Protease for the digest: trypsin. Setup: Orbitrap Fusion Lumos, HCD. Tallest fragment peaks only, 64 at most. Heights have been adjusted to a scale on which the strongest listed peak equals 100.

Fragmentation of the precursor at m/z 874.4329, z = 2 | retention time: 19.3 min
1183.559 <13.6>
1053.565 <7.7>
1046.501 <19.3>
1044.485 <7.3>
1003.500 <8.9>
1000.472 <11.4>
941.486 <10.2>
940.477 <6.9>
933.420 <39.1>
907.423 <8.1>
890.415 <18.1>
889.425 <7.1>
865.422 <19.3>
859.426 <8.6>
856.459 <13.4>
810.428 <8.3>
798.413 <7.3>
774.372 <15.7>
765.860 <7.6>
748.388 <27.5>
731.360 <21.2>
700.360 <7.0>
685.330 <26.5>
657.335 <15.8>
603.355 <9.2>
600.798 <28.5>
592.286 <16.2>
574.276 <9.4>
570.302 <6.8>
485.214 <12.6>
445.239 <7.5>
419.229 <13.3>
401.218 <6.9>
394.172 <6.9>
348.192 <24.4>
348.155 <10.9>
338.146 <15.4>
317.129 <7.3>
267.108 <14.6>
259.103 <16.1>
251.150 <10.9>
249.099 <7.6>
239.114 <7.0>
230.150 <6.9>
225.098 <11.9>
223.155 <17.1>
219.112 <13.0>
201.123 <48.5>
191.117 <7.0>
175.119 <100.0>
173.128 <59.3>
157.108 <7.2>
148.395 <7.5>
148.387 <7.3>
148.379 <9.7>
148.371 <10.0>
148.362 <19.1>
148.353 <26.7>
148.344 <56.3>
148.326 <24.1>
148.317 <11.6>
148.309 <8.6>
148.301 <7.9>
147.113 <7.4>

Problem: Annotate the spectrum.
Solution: 157.108: y1-18, 173.128: a2, 175.119: y1, 191.117: internal FA-28, 201.123: b2, 219.112: internal FA, 223.155: internal HI-28, 239.114: internal EH-28, 249.099: internal EH-18, 251.150: internal HI, 267.108: internal EH, 338.146: internal AEH, 348.155: internal FAE, 348.192: b3, 401.218: b4-18, 419.229: b4, 485.214: internal FAEH, 574.276: internal EC(+57.02)KR, 592.286: y9-17(2+), 600.798: y9(2+), 657.335: a6, 685.330: b6, 731.360: y5-17, 748.388: y5, 765.860: y12-17(2+), 774.372: y12(2+), 798.413: b7, 865.422: precursor-18(2+), 933.420: y7-17, 1000.472: b9, 1046.501: y8-17, 1183.559: y9-17

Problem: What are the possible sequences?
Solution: TVFAEHISDEC(+57.02)KRR [almost certain, 99%]

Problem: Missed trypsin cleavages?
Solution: After K12 and R13; 2 in total.

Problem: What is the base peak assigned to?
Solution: Assignment for m/z 175.119: y1, i.e. the last residue (R), charge 1+.

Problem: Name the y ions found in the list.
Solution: y1, y5, y9 and y12.

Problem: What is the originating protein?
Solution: Large ribosomal subunit protein uL3 (RPL3, P39023), residues 104 to 117.